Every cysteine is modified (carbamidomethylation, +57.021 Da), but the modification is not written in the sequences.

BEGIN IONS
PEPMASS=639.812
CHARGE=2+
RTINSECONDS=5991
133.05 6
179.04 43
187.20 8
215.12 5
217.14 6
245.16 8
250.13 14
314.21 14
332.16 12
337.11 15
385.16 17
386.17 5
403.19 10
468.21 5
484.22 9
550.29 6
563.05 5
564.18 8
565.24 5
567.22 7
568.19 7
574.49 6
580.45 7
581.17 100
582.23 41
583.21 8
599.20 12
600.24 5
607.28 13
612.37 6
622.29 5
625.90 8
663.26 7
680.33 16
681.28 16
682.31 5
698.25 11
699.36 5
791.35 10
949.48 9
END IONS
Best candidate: TIANQAVPFSAC, 99%
Mods: only the fixed ones
Chemical formula: C55H87N15O18S
Calculated mass: 1277.6074 Da
Matched intensity: 58%
Cleavages seen: 7 of 11
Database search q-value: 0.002
From protein: Ankyrin repeat domain-containing protein 11 (Ankrd11, E9Q4F7)
Location: 2524-2535
Taxon: Mus musculus
Observed mass: 1277.609 Da
Peptide ends: one end was not made by the enzyme
Annotation: 179.04 [y1], 187.20 [a2], 215.12 [b2], 250.13 [y2], 337.11 [y3], 484.22 [y4], 564.18 [y5-NH3], 581.17 [y5], 582.23 [y5 iso1], 599.20 [b6], 600.24 [b6 iso1], 680.33 [y6], 698.25 [b7], 699.36 [b7 iso1]

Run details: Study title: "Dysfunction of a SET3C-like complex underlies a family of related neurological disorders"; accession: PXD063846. This sample is of Mus musculus origin. The sample: material: cells; treatment: bait: wild-type EGFP-ANKRD11. Digestion enzyme: trypsin. Fragmentation type: HCD. Fragments were measured at unit resolution, so match them within 0.5 m/z.